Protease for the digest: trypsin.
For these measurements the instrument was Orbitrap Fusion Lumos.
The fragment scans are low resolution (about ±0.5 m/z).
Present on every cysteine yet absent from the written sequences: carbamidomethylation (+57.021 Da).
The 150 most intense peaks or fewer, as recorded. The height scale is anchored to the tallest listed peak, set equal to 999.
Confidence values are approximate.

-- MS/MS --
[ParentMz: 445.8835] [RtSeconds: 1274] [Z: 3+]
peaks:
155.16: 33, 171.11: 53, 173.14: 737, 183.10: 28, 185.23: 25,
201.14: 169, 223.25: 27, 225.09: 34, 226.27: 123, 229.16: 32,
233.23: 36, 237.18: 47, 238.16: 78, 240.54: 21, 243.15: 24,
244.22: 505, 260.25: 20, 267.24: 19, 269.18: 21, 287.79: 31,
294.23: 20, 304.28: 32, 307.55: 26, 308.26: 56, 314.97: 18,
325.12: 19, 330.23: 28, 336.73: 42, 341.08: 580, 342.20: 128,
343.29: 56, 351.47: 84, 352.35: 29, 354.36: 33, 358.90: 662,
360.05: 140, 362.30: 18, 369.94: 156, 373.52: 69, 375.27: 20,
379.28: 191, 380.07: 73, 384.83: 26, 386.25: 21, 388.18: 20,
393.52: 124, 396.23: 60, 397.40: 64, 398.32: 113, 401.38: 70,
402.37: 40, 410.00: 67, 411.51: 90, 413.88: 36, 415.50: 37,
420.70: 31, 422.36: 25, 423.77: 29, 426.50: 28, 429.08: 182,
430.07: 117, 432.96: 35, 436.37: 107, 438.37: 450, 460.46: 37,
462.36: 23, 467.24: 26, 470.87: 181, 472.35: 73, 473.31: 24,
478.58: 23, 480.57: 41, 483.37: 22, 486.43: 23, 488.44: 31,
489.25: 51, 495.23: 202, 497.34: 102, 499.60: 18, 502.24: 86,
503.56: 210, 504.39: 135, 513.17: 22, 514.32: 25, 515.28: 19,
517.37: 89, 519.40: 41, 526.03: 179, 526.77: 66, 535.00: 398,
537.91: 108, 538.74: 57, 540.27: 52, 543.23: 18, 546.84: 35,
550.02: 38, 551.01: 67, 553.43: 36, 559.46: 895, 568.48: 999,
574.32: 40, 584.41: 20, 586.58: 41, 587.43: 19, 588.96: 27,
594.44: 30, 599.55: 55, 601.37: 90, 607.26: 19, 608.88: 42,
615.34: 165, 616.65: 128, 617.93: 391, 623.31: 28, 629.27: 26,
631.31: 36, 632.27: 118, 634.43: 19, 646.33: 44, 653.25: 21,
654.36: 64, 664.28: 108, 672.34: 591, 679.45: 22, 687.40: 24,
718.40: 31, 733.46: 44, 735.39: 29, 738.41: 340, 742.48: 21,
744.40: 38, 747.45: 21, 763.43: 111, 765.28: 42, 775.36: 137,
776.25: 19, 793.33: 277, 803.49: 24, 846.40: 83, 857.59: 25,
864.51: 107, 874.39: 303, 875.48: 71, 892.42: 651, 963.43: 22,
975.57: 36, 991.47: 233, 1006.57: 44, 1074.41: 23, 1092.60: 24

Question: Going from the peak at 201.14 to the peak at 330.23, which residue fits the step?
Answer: Spacing 129.09 -> glutamate (E), residue mass 129.04.

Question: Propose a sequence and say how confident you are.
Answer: TVEMHHEEVPK [0.99]

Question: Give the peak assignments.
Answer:
244.22	y2
472.35	y4
601.37	y5
738.41	y6
369.94	y6^2
438.37	y7^2
1006.57	y8
568.48	y9^2
379.28	y9^3
617.93	y10^2
201.14	b2
330.23	b3
735.39	b6
864.51	b7
497.34	b8^2
1092.60	b9
226.27	y2-H2O
846.40	b7-H2O
537.91	b9-H2O^2
173.14	a2
473.31	y4 M+1